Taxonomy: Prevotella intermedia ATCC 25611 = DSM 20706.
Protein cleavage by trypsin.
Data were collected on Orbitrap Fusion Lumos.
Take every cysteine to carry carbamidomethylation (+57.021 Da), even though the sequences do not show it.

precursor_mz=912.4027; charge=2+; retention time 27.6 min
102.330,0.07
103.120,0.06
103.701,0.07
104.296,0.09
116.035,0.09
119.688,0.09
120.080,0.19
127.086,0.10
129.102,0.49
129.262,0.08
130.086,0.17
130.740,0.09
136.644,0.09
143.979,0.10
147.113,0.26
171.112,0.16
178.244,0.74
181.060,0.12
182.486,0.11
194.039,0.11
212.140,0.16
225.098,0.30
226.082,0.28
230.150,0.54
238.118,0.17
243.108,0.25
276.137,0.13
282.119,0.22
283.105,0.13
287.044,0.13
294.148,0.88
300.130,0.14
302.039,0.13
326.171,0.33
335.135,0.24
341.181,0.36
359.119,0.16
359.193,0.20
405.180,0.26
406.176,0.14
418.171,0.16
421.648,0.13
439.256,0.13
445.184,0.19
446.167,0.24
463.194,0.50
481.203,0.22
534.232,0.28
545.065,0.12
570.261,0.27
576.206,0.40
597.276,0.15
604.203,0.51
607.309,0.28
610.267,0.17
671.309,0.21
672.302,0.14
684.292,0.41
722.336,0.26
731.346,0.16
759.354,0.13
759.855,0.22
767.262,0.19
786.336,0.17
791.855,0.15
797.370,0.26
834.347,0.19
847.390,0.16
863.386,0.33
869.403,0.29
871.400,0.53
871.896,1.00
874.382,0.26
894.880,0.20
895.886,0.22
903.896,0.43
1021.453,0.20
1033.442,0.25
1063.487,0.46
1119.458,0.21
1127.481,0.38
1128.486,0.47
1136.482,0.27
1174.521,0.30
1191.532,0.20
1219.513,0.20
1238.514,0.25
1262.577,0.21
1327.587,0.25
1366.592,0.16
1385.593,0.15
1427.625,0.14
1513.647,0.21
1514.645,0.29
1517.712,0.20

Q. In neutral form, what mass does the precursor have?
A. The m/z less the proton mass (1.00728), all multiplied by 2, is 1822.791 Da.

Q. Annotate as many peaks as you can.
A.
y1 +K: 147.11
y2 +M[+15.9949]: 294.15
y4 +FE: 570.26
y5 +T: 671.31
y6 +D: 786.34
y9 +GHF: 1127.48
y12 +TAQ: 1427.63
b2 +QN: 243.11
b3 +G: 300.13
y1-H2O: 129.10
y1-NH3: 130.09
y2-CH4SO: 230.15
y2-H2O: 276.14
y3-CH4SO: 359.19
y3-H2O: 405.18
y5-CH4SO: 607.31
y6-CH4SO: 722.34
y7-CH4SO: 869.40
y9-CH4SO: 1063.49
y10-NH3: 1238.51
y11-CH4SO: 1262.58
b2-H2O: 225.10
b2-NH3: 226.08
b3-H2O: 282.12
b3-NH3: 283.11
b5-NH3: 481.20
b9-NH3: 874.38
b10-NH3: 1021.45
b11-NH3: 1136.48
b14-NH3: 1513.65
prec-NH3++: 903.90
Imm-F: 120.08
y9 isotope: 1128.49
b14-NH3 isotope: 1514.65

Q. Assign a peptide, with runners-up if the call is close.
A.
- QNGPTAQGHFDTFEM[+15.9949]K: high, 99%

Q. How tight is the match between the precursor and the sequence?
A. theoretical_mz=912.4045; error=-2.0 ppm.

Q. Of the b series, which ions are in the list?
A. b2 and b3.